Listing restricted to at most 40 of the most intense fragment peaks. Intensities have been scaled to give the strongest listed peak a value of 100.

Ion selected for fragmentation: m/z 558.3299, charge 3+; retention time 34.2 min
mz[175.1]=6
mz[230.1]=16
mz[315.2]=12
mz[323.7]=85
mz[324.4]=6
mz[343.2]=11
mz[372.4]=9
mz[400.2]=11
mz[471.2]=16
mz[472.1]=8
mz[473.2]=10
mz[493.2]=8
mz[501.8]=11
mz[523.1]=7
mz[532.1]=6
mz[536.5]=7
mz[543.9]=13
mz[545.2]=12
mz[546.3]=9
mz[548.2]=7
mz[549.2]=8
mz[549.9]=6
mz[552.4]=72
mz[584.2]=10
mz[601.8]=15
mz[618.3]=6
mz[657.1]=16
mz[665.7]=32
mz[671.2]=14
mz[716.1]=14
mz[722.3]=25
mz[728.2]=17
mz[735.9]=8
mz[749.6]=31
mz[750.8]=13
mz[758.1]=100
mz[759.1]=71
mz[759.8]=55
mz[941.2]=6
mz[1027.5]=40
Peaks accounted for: 175.1 y1 +R, 532.1 y2 +K(tmt), 323.7 y3++ +N, 473.2 y6++ +PSD, 501.8 y7++ +G, 545.2 y8++ +S, 601.8 y9++ +L, 665.7 y10++ +Q, 343.2 b1 +(tmt)-L, 471.2 b2 +Q, 584.2 b3 +L, 671.2 b4 +S, 728.2 b5 +G, 1027.5 b8 +PSD, 749.6 b10++ +NK(tmt), 315.2 a1, 552.4 precursor-H2O+++
What it could be:
1. (tmt)-LQLSGPSDNK(tmt)R [99%]
Modified residues: a TMT 6/10/11-plex tag on the N-terminus and a TMT 6/10/11-plex tag on K10 | Theoretical neutral mass: 1671.9674 Da | Mass error: +0.3 ppm | Bond coverage: 8 of 10 | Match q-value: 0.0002 | Protein: Protein FAM171A2 (Fam171a2, A2A699) | Organism: Mus musculus | Stretches of unproven order: P6-D8

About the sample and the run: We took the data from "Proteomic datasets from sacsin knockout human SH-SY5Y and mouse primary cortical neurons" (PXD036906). The biological source of the sample is Mus musculus. enzyme=trypsin. Fragmentation technique: CID. Fragment m/z values are accurate only to about 0.5.